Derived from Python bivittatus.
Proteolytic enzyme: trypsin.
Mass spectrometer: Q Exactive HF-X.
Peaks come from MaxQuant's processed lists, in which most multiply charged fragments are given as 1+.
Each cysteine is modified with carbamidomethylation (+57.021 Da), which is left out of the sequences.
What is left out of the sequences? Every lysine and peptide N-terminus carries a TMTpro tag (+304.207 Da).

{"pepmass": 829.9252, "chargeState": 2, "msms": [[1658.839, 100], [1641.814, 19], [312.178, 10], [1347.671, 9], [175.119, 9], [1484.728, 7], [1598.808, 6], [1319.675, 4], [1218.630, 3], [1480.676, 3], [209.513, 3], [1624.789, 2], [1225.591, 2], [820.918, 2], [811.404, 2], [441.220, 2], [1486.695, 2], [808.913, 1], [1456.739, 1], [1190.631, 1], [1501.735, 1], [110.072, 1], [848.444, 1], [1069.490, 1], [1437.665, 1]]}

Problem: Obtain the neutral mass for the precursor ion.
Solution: The calculation (m/z − 1.00728) × 2 returns 1657.836 Da.

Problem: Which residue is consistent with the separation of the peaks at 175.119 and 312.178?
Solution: Here the gap is 137.059, a match for histidine (H) with its residue mass of 137.059.

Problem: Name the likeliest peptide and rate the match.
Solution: EREEQIEEHR
Reliability: secure, 99%

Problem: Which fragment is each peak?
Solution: 1658.84 [p+], 312.18 [y(2)+], 1347.67 [b(8)+], 175.12 [y(1)+], 1484.73 [b(9)+], 1319.68 [a(8)+], 1218.63 [b(7)+], 1225.59 [y(9)+], 820.92 [p-H2O++], 811.40 [y(6)+], 441.22 [y(3)+], 1456.74 [a(9)+], 1190.63 [a(7)+], 110.07 [imm H], 848.44 [b(4)+], 1069.49 [y(8)+]

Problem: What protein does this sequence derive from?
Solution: Drebrin (DBN1, A0A9F2NGA0), residues 227 to 236.

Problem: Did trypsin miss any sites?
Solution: 1, located after R2.

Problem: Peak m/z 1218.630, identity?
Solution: Assignment for m/z 1218.630: b(7)+, i.e. the first 7 residues (EREEQIE), charge 1+.